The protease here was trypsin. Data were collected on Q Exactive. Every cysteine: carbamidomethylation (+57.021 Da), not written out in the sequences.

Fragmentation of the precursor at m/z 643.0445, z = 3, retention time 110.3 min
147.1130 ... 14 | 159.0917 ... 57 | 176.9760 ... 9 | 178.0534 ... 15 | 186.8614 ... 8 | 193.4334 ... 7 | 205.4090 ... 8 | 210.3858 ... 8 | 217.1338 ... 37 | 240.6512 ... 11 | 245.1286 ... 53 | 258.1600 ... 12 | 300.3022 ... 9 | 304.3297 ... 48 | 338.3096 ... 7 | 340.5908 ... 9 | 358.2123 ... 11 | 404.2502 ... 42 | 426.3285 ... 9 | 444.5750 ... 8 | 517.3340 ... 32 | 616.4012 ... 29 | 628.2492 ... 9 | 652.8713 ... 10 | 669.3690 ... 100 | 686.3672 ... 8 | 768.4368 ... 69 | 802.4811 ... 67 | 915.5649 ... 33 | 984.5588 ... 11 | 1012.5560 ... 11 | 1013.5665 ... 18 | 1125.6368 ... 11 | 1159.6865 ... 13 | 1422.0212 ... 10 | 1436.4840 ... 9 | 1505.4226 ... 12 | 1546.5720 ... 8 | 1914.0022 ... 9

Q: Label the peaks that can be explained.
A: {"147.1130": "y1", "404.2502": "y4", "517.3340": "y5", "616.4012": "y6", "802.4811": "y7", "915.5649": "y8", "1159.6865": "y10", "669.3690": "b6", "768.4368": "b7", "1012.5560": "b9", "1125.6368": "b10", "984.5588": "a9", "217.1338": "int. PF-CO", "245.1286": "int. PF", "358.2123": "int. PFL", "159.0917": "Imm-W"}

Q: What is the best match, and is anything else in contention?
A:
* IRNAVDVPFLWVISGLK: 99%

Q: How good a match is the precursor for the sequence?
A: Error in ppm: +1.3 (calculated m/z 643.0436).

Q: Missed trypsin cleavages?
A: Missed cleavages: 1; C-terminal to R2.